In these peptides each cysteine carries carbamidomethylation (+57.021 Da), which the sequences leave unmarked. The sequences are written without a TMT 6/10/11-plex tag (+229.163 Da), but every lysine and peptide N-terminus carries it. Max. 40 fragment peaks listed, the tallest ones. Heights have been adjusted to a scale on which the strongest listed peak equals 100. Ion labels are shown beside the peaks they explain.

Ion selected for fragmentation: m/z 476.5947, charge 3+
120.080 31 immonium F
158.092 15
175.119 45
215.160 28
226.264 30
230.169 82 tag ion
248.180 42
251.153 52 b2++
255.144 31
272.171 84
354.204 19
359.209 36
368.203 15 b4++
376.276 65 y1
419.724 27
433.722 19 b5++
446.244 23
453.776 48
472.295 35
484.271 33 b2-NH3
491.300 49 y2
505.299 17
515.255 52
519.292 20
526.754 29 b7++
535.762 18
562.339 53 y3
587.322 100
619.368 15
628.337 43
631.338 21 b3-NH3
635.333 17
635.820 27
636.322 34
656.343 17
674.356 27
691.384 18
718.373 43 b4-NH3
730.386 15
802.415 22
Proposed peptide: RDFSMADK
P(correct): 99%
Chemical formula: C56[13C]8H104N14[15N]2O18S
Theoretical neutral mass: 1426.7644 Da
Precursor mass error: -1.5 ppm
Intensity explained: 35%
Cleavages seen: 5 of 7
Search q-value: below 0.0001
Source protein: Coatomer subunit beta' (COPB2, P35606)
Protein positions: 601-608

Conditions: Species: Homo sapiens. Sample details: strain: SaOS-2; material: osteosarcoma cells; tmt mix: MST4 overexpression and empty vector control, three replicates each. Peptides were generated by digestion with trypsin. Tandem mass spectra were obtained on Orbitrap Fusion by means of HCD fragmentation.